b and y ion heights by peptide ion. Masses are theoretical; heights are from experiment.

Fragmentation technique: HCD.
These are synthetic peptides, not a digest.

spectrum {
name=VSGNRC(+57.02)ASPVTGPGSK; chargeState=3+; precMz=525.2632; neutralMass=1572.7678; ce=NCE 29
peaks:
147.113;1 <y1>,187.108;10 <b2>,194.613;1 <y4^2+>,234.145;1 <y2>,273.648;1 <y6^2+>,
291.166;1 <y3>,337.656;1 <b6^2+>,371.708;32 <y8^2+>,373.174;4 <b7^2+>,388.219;7 <y4>,
415.224;4 <y9^2+>,416.690;7 <b8^2+>,445.241;12 <y5>,465.217;6 <b9^2+>,514.273;1 <b5>,
514.751;2 <b10^2+>,546.288;38 <y6>,565.275;1 <b11^2+>,608.809;1 <y12^2+>,645.357;12 <y7>,
665.830;2 <y13^2+>,674.304;1 <b6>,694.341;51 <y14^2+>,737.857;100 <y15^2+>,742.409;50 <y8>,
745.341;7 <b7>,829.441;5 <y9>,832.373;22 <b8>,900.479;1 <y10>,929.426;2 <b9>,
1028.494;1 <b10>,1060.509;1 <y11>
}

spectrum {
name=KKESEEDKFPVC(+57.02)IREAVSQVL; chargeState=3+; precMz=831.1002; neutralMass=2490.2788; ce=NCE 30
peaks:
129.102;54 <b2^2+>,132.102;21 <y1>,231.170;32 <y2>,257.197;10 <b2>,386.240;9 <b3>,
487.743;11 <b8^2+>,561.277;27 <b9^2+>,602.314;4 <b5>,609.804;8 <b10^2+>,659.338;10 <b11^2+>,
731.357;7 <b6>,846.384;18 <b7>,973.986;12 <b16^2+>,974.479;17 <b8>,1010.014;8 <y17^2+>,
1023.520;26 <b17^2+>,1053.530;5 <y18^2+>,1067.036;29 <b18^2+>,1118.052;6 <y19^2+>,1121.547;19 <b9>,
1131.065;100 <b19^2+>,1180.599;14 <b20^2+>,1182.099;11 <y20^2+>,1370.746;10 <y12>
}

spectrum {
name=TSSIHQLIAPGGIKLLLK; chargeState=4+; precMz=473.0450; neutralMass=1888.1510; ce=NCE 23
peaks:
147.113;4 <y1>,189.087;19 <b2>,260.197;1 <y2>,263.635;1 <b5^2+>,313.551;1 <y9^3+>,
374.925;1 <y11^3+>,384.206;1 <b7^2+>,455.306;1 <y13^3+>,469.823;26 <y9^2+>,500.992;12 <y14^3+>,
505.342;12 <y10^2+>,526.262;2 <b5>,538.687;6 <y15^3+>,561.884;9 <y11^2+>,567.698;100 <y16^3+>,
581.814;1 <b12^2+>,596.708;56 <y17^3+>,614.460;1 <y5>,618.426;5 <y12^2+>,682.455;4 <y13^2+>,
750.985;3 <y14^2+>,767.405;2 <b7>,815.488;1 <b16^2+>,841.587;2 <y8>,938.640;4 <y9>,
1009.677;1 <y10>
}

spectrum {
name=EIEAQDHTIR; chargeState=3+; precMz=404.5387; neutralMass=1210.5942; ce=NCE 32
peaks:
175.119;100 <y1>,263.658;35 <y4^2+>,288.203;34 <y2>,321.172;29 <y5^2+>,385.201;12 <y6^2+>,
389.251;74 <y3>,420.720;63 <y7^2+>,485.241;19 <y8^2+>,526.310;77 <y4>,641.337;77 <y5>,
769.395;27 <y6>,840.432;11 <y7>
}

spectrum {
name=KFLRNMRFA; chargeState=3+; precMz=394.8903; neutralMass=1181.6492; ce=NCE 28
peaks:
237.123;1 <y2>,276.171;1 <b2>,393.224;1 <y3>,397.708;1 <y6^2+>,454.250;17 <y7^2+>,
524.265;1 <y4>,527.784;100 <y8^2+>,638.308;1 <y5>
}

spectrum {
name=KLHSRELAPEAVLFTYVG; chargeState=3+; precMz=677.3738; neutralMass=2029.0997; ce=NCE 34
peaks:
175.108;30 <y2>,242.186;3 <b2>,338.171;3 <y3>,379.245;1 <b3>,432.756;1 <b7^2+>,
468.275;4 <b8^2+>,516.801;1 <b9^2+>,581.322;11 <b10^2+>,616.841;58 <b11^2+>,666.375;100 <b12^2+>,
722.917;53 <b13^2+>,751.421;2 <b6>,796.451;16 <b14^2+>,798.440;1 <y7>,826.438;1 <y15^2+>,
846.975;12 <b15^2+>,864.505;3 <b7>,928.507;2 <b16^2+>,935.542;8 <b8>,1161.637;1 <b10>,
1232.675;2 <b11>
}

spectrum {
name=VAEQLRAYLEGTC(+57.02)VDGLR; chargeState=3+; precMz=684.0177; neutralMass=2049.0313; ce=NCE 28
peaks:
171.113;52 <b2>,175.119;17 <y1>,288.203;3 <y2>,300.155;13 <b3>,345.224;69 <y3>,
360.179;23 <y6^2+>,384.722;6 <b7^2+>,410.703;14 <y7^2+>,428.214;14 <b4>,460.251;55 <y4>,
466.253;15 <b8^2+>,522.795;16 <b9^2+>,541.298;7 <b5>,559.320;68 <y5>,587.317;7 <b10^2+>,
615.828;5 <b11^2+>,666.351;5 <b12^2+>,697.399;11 <b6>,719.350;75 <y6>,755.378;16 <y13^2+>,
768.436;22 <b7>,811.920;21 <y14^2+>,820.398;24 <y7>,875.949;31 <y15^2+>,877.420;100 <y8>,
931.500;77 <b8>,938.467;13 <b17^2+>,940.470;66 <y16^2+>,975.989;47 <y17^2+>,1006.462;48 <y9>,
1044.584;31 <b9>,1119.546;12 <y10>,1173.626;25 <b10>,1230.648;12 <b11>,1331.695;4 <b12>
}

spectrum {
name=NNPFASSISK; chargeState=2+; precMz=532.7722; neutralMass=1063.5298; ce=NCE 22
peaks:
147.113;2 <y1>,229.093;56 <b2>,234.145;4 <y2>,326.146;2 <b3>,347.229;1 <y3>,
370.203;1 <y7^2+>,418.729;65 <y8^2+>,434.261;3 <y4>,473.214;1 <b4>,475.751;8 <y9^2+>,
521.293;10 <y5>,544.251;1 <b5>,592.330;10 <y6>,631.283;1 <b6>,739.398;8 <y7>,
836.451;100 <y8>,950.494;1 <y9>
}

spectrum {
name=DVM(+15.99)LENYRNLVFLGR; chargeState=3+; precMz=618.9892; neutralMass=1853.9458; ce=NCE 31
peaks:
175.119;9 <y1>,215.103;29 <b2>,232.140;5 <y2>,345.224;5 <y3>,362.138;30 <b3>,
475.222;3 <b4>,487.798;6 <y8^2+>,492.293;34 <y4>,569.330;13 <y9^2+>,576.261;3 <b9^2+>,
591.361;20 <y5>,604.265;2 <b5>,626.352;38 <y10^2+>,632.803;3 <b10^2+>,690.873;76 <y11^2+>,
704.445;7 <y6>,747.415;100 <y12^2+>,812.414;8 <b13^2+>,818.488;6 <y7>,820.932;92 <y13^2+>,
1151.515;4 <b9>,1264.599;1 <b10>
}